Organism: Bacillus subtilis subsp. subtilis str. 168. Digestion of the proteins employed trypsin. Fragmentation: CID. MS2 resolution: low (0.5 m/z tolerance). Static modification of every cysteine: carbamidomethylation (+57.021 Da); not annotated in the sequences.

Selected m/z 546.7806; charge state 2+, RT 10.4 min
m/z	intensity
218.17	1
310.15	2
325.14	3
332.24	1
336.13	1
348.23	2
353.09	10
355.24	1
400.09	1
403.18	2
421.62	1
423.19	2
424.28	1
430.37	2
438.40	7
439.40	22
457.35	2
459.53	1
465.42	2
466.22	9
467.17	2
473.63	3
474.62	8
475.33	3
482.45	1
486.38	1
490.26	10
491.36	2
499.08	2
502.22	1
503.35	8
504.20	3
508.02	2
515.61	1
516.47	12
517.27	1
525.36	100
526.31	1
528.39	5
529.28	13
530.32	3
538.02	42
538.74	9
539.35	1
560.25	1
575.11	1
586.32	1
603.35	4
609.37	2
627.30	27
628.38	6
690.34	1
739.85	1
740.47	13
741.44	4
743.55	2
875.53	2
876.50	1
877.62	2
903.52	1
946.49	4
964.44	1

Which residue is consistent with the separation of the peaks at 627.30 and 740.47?
Gap 113.17: leucine or isoleucine (L/I), residue mass 113.08.

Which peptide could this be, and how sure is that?
[Carbamyl]-TAHLHSANAK, 0.85 or another sequence or form, 0.15

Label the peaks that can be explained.
403.18 = y4, 490.26 = y5, 627.30 = y6, 740.47 = y7, 439.40 = y8++, 474.62 = y9++, 353.09 = b3, 466.22 = b4, 603.35 = b5, 946.49 = b9, 325.14 = a3, 538.02 = p-H2O++, 538.74 = p-NH3++, 467.17 = b4 isotope, 491.36 = y5 isotope, 628.38 = y6 isotope, 741.44 = y7 isotope

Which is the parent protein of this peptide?
Thioredoxin-like protein YdbP (ydbP, P96611), residues 83 to 92.

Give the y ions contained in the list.
y4, y5, y6, y7, y8 and y9.